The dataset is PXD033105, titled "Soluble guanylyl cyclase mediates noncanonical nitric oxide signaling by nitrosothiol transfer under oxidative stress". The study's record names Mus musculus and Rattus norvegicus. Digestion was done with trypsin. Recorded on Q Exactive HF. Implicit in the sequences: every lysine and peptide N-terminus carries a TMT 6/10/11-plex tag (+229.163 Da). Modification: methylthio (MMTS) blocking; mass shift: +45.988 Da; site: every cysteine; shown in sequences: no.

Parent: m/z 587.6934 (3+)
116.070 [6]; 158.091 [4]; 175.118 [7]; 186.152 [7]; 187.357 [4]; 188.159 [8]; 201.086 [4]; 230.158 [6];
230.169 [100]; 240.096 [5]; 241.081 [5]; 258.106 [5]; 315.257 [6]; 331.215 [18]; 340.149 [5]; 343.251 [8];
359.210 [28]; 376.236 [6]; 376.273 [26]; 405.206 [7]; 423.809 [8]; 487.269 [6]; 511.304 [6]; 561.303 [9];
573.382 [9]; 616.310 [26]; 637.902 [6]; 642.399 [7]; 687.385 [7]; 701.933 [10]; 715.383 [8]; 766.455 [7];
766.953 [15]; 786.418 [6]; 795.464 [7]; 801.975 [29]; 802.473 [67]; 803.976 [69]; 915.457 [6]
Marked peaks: y(1) +K 376.273 | y(3)++ +LK 423.809 | y(6)++ +VAE 573.382 | y(7)++ +E 637.902 | y(8)++ +Q 701.933 | b(1) +E 359.210 | b(2) +Q 487.269 | b(3) +E 616.310 | b(4) +V 715.383 | b(5) +A 786.418 | b(6) +E 915.457 | a(1) 331.215 | a(4) 687.385 | cleaved tag 230.169
Call: EQEVAELKK, probability 0.99
Formula: C70[13C]12H140N15[15N]3O23 | Calculated mass: 1760.0652 Da | Intensity explained: 46%